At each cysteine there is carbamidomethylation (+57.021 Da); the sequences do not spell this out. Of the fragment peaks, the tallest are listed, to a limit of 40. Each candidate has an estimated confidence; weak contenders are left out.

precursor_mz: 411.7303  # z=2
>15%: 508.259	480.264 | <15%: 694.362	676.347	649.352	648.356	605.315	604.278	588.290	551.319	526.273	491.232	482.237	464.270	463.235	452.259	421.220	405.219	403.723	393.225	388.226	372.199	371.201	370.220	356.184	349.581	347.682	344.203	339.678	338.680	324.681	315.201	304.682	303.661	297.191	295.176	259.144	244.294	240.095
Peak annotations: b4 = 508.259 | a4 = 480.264 | y3 = 315.201 | b6 = 676.347 | b3 = 371.201 | a6 = 648.356 | b4-17 = 491.232 | b6^2 = 338.680 | b5 = 605.315 | y3-18 = 297.191 | y4 = 452.259 | b5-17 = 588.290 | VHPA internal = 405.219
Best match: RDVHPAK, near certain, 98%
PTMs: none
Elemental formula: C35H59N13O10
Precursor error: -5.8 ppm
Protein: Major capsid protein (14, Q9B0A7)
Location: 84-90
Species: Mycobacterium phage
Measured neutral mass: 821.446 Da

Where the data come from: The sample was taken from Mycobacterium phage Bxb1. Sample conditions: material: purified phage particles; extract: SDS lysate, S-trap tryptic digest. The proteins underwent trypsin digestion. Measurements were performed with timsTOF Pro 2 as the instrument.